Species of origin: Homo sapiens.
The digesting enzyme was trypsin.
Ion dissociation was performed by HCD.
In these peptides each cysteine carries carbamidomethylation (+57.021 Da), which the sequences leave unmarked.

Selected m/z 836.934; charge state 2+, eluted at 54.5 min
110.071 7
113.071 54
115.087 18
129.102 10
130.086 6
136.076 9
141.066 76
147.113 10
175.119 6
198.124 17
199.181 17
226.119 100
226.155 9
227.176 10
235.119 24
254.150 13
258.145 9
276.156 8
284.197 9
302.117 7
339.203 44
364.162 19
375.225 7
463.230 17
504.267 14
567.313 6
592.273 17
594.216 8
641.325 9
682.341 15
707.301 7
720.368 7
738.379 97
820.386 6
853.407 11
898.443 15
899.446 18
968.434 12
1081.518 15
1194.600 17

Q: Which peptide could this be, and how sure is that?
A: [Carbamyl]-PLPQLLDDPHEVEK [almost certain, 99%]

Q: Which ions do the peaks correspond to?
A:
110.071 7 Imm-H
113.071 54 a1
115.087 18 ?
129.102 10 y1-H2O
130.086 6 y1-NH3
136.076 9 ?
141.066 76 b1
147.113 10 y1
175.119 6 ?
198.124 17 PQ-CO internal
199.181 17 LL-CO internal
226.119 100 PQ internal
226.155 9 a2
227.176 10 LL internal
235.119 24 PH internal
254.150 13 b2
258.145 9 y2-H2O
276.156 8 y2
284.197 9 ?
302.117 7 ?
339.203 44 LPQ internal
364.162 19 PHE internal
375.225 7 y3
463.230 17 PHEV internal
504.267 14 y4
567.313 6 PQLLD internal
592.273 17 PHEVE internal
594.216 8 ?
641.325 9 y5
682.341 15 PQLLDD internal
707.301 7 ?
720.368 7 y6-H2O
738.379 97 y6
820.386 6 ?
853.407 11 y7
898.443 15 ?
899.446 18 ?
968.434 12 y8
1081.518 15 y9
1194.600 17 y10

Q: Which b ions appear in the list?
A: b1 and b2.

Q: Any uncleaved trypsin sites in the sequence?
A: No, none.

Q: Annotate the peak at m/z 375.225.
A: What appears at m/z 375.225 is y3, namely the last 3 residues (VEK), charge 1+.